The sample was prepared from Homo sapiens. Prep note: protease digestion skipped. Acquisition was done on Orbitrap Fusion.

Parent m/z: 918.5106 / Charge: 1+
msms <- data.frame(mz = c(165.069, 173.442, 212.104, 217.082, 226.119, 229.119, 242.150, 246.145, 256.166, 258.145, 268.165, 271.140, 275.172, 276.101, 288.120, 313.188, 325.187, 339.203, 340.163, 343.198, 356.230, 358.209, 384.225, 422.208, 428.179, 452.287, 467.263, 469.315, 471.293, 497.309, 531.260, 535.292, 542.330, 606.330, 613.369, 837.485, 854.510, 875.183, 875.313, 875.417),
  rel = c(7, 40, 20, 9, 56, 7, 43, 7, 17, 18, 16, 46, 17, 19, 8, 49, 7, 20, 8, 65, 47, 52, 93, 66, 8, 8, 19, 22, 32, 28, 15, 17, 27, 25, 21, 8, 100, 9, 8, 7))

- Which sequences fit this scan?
  GAIAAIM(ox)QK
Certainty: confident

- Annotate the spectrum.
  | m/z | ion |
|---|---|
| 242.150 | b_3 |
| 256.166 | internal-AIA |
| 275.172 | y_2 |
| 313.188 | b_4 |
| 356.230 | a_5 |
| 358.209 | y_3-CH4SO |
| 384.225 | b_5 |
| 422.208 | y_3 |
| 469.315 | a_6 |
| 471.293 | y_4-CH4SO |
| 497.309 | b_6 |
| 535.292 | y_4 |
| 542.330 | y_5-CH4SO |
| 606.330 | y_5 |
| 613.369 | y_6-CH4SO |
| 854.510 | p-CH4SO |

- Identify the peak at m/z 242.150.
  m/z 242.150 is assigned as b_3, that is, the first 3 residues (GAI), charge 1+.

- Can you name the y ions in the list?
  y2, y3, y4 and y5.

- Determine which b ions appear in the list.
  b3, b4, b5 and b6.